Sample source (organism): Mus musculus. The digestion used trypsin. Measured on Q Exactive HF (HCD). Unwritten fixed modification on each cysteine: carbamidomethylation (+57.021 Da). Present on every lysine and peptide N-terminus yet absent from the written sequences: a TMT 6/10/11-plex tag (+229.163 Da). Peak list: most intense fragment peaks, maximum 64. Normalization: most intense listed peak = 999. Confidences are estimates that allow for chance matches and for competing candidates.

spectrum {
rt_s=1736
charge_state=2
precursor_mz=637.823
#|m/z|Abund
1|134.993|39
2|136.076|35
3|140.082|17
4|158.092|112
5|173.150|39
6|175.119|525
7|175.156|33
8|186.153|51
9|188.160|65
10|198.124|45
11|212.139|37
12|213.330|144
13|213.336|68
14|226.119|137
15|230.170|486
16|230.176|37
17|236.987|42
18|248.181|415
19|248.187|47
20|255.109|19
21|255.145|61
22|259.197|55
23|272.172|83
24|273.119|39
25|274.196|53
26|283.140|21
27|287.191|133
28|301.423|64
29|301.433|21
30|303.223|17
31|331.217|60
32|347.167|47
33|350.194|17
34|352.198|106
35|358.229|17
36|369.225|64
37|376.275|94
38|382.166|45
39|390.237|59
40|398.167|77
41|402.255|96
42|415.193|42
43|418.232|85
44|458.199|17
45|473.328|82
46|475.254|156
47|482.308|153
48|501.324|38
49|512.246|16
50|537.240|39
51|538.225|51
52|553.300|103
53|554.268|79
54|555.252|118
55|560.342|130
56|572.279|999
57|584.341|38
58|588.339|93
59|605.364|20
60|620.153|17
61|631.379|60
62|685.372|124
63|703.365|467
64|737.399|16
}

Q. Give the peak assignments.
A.
175.119 → y1 +R
347.167 → y3 +GD
572.279 → y5 +PQ
287.191 → b1 +G
418.232 → b2 +M
475.254 → b3 +G
588.339 → b4 +L
703.365 → b5 +D
158.092 → y1-NH3
273.119 → y2-NH3
458.199 → y4-NH3
554.268 → y5-H2O
555.252 → y5-NH3
259.197 → a1
390.237 → a2
560.342 → a4
198.124 → int. PQ-CO
226.119 → int. PQ
283.140 → int. PQG
398.167 → int. DPQG
230.170 → cleaved tag

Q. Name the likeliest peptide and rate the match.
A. GMGLDPQGDR [very strong, 99%]

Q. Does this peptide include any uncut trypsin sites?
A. Zero missed sites.

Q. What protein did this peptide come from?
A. DENN domain-containing protein 11 (Dennd11, Q3UHG7), residues 422 to 431.